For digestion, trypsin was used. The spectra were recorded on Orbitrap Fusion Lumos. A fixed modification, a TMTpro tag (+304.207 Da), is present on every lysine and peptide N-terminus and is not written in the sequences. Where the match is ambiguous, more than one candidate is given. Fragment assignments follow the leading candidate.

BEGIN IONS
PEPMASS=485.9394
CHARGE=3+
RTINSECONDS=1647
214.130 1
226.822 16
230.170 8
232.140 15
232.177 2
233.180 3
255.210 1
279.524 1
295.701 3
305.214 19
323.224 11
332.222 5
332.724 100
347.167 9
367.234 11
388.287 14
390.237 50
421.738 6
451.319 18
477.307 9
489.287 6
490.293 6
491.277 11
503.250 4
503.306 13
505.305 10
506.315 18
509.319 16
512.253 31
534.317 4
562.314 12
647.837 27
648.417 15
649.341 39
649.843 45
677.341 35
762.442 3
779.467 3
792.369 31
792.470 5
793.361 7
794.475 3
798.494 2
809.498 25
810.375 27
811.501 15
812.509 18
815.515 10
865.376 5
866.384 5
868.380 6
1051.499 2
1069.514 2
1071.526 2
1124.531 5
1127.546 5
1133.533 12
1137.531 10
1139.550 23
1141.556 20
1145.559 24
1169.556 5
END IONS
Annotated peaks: y1 = 451.319; y3++ = 332.724; y4 = 779.467; y4++ = 390.237; b2 = 491.277; b3 = 562.314; b4 = 677.341; b5 = 792.369; b7++ = 503.250; y2-NH3++ = 295.701; y4-NH3 = 762.442; a3 = 534.317; whole tag = 305.214
First choice: GEADN[Deamidated]GRK
How sure: almost certain
Other candidates: -
PTMs: deamidation on N5
Theoretical neutral mass: 1454.7975 Da
Precursor mass error: -0.7 ppm
Intensity explained: 34%
Bond coverage: 5 of 7
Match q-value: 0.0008
Order not fixed by the main ion series: G1-E2, G6-R7